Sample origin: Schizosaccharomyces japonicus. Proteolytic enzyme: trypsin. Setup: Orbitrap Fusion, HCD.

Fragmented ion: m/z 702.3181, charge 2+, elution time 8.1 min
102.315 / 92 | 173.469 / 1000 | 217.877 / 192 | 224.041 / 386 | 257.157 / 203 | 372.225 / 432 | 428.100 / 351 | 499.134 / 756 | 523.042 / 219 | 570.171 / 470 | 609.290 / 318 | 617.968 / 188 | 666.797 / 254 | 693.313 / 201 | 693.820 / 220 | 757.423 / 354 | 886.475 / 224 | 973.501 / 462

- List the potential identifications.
  ADDESEEQKPQK, probability 99%

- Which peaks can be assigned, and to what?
  y3 (372.225) | y6 (757.423) | y7 (886.475) | y8 (973.501) | y10++ (609.290) | y11++ (666.797) | prec-H2O++ (693.313) | prec-H2O++ iso1 (693.820)

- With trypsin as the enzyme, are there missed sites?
  None present.